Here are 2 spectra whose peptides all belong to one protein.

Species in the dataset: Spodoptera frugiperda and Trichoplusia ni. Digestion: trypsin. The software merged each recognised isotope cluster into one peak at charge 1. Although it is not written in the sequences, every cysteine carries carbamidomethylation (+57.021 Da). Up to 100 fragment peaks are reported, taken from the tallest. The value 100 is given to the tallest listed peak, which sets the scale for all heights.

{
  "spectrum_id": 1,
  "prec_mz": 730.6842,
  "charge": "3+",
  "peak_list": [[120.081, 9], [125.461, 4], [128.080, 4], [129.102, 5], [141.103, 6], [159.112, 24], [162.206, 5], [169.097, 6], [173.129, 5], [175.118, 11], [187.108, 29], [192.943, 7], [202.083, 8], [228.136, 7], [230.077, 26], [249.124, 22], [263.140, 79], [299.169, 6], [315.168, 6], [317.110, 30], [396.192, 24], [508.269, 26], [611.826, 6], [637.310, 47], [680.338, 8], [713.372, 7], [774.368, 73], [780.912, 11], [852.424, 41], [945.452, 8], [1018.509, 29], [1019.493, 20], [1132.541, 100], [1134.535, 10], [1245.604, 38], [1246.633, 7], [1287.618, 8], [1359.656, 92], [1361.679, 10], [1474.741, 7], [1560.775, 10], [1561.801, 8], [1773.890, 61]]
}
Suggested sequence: VSNDAGSSINLNMLHEWFR
Assignment confidence: high, 99%
Other contenders: none in contention
Marked peaks:
175.118: y1
508.269: y3
637.310: y4
774.368: y5
1018.509: y7
1132.541: y8
1245.604: y9
1359.656: y10
680.338: y10^2
852.424: y14^2
945.452: y16^2
187.108: b2
169.097: b2-18
159.112: a2
202.083: internal SN
228.136: internal IN
230.077: internal ND
315.168: internal SIN
317.110: internal SND
120.081: imm(F)

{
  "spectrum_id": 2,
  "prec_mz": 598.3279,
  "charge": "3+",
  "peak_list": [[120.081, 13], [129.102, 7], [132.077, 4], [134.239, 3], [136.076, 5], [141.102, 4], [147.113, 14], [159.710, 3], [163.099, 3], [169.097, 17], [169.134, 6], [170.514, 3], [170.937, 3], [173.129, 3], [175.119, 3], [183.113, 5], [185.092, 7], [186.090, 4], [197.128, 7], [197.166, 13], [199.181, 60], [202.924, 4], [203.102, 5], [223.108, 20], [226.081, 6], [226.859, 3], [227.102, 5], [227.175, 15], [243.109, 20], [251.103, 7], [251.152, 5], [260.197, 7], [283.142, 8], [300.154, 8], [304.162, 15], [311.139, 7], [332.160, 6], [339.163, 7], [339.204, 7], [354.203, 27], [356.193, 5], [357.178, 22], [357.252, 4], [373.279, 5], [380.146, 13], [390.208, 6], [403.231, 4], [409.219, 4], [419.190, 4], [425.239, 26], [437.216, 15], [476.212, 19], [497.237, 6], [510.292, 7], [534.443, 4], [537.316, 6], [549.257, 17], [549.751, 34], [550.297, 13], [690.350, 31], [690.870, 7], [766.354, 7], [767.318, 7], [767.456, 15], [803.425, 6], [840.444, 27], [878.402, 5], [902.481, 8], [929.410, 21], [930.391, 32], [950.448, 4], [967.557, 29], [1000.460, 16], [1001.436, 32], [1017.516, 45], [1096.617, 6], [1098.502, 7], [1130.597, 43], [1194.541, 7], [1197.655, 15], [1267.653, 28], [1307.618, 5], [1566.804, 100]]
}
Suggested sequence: LLGELHLDESSPELLK
Assignment confidence: high, 99%
Other contenders: none in contention
Marked peaks:
147.113: y1
260.197: y2
373.279: y3
902.481: y8
1017.516: y9
1130.597: y10
1267.653: y11
690.870: y12^2
1566.804: y14
840.444: y15^2
227.175: b2
129.102: y1-18
199.181: a2
300.154: internal LGE
437.216: internal GELH

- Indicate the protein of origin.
  Caspase-8-like (LOC113491750, A0A7E5V8W2, Trichoplusia ni).

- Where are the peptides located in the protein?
  VSNDAGSSINLNMLHEWFR (65-83), LLGELHLDESSPELLK (274-289).

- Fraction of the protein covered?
  Coverage by residue: 35 of 545 (6%).